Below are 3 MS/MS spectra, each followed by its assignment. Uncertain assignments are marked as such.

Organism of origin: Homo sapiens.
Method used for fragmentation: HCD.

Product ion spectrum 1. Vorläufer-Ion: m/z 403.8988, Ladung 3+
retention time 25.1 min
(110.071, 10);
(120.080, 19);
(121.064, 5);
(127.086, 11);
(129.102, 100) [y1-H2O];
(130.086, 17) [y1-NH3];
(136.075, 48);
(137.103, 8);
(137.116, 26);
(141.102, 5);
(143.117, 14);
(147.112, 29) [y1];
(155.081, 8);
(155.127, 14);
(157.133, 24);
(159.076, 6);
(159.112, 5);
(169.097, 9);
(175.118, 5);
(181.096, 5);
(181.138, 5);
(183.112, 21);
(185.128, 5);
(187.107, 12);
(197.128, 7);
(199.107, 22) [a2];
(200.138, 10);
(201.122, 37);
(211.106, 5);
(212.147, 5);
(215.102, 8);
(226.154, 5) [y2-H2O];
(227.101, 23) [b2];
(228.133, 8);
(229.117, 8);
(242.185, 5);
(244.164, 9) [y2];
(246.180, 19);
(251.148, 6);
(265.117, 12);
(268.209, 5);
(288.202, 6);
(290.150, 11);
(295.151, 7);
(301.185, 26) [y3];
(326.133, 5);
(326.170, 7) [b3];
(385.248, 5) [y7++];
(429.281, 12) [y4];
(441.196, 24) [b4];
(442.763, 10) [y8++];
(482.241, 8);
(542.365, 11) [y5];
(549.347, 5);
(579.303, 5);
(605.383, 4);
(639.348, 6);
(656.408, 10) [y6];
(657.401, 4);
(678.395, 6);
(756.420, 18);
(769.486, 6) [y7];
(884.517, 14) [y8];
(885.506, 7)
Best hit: PEVDLNLKGPK, probability 0.99
Theoretical neutral mass: 1208.6765 Da
Backbone bonds with an ion: 9 of 10
Order not fixed by the main ion series: P1-E2

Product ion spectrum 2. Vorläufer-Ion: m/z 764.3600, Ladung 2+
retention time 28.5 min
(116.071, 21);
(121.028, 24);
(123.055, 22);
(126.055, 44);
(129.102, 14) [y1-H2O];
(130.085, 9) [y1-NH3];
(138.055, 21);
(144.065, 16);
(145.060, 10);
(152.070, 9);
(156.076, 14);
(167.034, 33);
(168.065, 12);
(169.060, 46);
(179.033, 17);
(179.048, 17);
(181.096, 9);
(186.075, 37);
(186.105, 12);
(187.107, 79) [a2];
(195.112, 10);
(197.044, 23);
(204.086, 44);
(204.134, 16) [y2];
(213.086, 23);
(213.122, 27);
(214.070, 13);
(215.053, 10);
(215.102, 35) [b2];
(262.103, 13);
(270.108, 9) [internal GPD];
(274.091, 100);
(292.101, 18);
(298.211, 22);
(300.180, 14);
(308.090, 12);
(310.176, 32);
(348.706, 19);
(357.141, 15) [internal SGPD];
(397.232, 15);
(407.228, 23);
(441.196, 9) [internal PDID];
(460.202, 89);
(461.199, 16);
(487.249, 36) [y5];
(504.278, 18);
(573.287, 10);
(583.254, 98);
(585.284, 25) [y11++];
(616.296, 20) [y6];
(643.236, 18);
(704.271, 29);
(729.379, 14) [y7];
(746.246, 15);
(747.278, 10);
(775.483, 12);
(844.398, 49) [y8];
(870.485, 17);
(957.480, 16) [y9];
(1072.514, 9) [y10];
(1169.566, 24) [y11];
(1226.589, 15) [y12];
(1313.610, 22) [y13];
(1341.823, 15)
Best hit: DVSGPDIDIEGPEGK, probability 0.99
Theoretical neutral mass: 1526.7100 Da
Backbone bonds with an ion: 10 of 14
Order not fixed by the main ion series: D1-V2, G11-E13, G14-K15

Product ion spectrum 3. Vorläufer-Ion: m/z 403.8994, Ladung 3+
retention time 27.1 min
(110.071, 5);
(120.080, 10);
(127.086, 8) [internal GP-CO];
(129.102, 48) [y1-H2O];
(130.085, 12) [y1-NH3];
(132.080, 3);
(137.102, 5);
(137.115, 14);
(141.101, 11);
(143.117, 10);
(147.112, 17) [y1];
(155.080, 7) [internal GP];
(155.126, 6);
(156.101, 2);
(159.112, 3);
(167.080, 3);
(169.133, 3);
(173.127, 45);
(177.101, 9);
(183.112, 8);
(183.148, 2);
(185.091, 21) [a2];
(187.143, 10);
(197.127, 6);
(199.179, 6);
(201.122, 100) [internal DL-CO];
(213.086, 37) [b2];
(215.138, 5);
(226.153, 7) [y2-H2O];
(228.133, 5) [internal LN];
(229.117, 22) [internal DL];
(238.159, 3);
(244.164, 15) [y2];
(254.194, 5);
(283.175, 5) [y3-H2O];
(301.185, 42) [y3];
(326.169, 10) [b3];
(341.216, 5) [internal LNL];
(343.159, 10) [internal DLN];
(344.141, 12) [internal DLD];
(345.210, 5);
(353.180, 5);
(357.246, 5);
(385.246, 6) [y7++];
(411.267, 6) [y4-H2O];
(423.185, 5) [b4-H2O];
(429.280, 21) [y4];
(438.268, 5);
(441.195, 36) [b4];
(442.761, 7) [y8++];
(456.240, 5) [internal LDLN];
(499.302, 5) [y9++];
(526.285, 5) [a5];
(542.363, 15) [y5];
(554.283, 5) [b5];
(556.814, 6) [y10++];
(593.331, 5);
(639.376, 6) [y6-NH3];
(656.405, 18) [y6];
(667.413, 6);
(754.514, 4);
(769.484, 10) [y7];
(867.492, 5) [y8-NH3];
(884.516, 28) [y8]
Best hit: PDLDLNLKGPK, probability 0.50; else PDIDLNLKGPK, probability 0.50